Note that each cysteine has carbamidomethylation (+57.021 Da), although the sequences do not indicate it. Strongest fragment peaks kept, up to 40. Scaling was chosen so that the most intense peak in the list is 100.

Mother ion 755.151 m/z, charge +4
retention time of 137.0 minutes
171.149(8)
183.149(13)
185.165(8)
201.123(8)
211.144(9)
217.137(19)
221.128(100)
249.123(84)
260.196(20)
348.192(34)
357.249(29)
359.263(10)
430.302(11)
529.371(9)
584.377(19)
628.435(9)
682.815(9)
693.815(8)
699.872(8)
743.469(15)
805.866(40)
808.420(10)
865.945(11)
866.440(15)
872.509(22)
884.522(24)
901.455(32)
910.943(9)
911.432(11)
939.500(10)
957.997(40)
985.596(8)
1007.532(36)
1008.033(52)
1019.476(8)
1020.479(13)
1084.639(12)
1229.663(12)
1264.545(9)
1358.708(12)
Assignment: DIHAYVIGGHGDEM(ox)VPLISISNVGGIPLK
Certainty: 90%
Mods: oxidation on M14; Formula: C135H217N35O41S; Matched intensity: 21%; Bond coverage: 8 of 28; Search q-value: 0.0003; Source protein: Malate dehydrogenase 1 (mdh1, O67655); Location: 181-209; Organism: Aquifex aeolicus; Observed mass: 3016.575 Da
Explained peaks:
171.149(8) [?]
183.149(13) [?]
185.165(8) [?]
201.123(8) [a2]
211.144(9) [?]
217.137(19) [?]
221.128(100) [?]
249.123(84) [?]
260.196(20) [y2]
348.192(34) [?]
357.249(29) [y3]
359.263(10) [?]
430.302(11) [?]
529.371(9) [?]
584.377(19) [y6]
628.435(9) [?]
682.815(9) [b13²⁺]
693.815(8) [?]
699.872(8) [?]
743.469(15) [?]
805.866(40) [b15²⁺]
808.420(10) [?]
865.945(11) [?]
866.440(15) [?]
872.509(22) [?]
884.522(24) [y9]
901.455(32) [?]
910.943(9) [b17²⁺]
911.432(11) [?]
939.500(10) [?]
957.997(40) [?]
985.596(8) [?]
1007.532(36) [?]
1008.033(52) [?]
1019.476(8) [?]
1020.479(13) [?]
1084.639(12) [y11]
1229.663(12) [?]
1264.545(9) [?]
1358.708(12) [?]
Another precursor seems to contribute: TFVLADEKEDELEDVVAVLK (3+), giving 249.123 = b2 | 348.192 = b3 | 359.263 = y3 | 430.302 = y4 | 529.371 = y5 | 743.469 = y7 | 872.509 = y8 | 985.596 = y9 | 1229.663 = y11 | 1358.708 = y12

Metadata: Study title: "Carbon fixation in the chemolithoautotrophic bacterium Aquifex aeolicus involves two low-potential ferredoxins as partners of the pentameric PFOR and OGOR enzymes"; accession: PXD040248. The biological material was derived from Aquifex aeolicus. Conditions of this sample: strain: VF5; material: cells; medium: SME mineral medium with thiosulfate under H2/CO2; time: late exponential phase; extract: total protein extract (5% SDS), S-Trap digestion. Digestion was done with trypsin. Instrument: Q Exactive; fragmentation: HCD.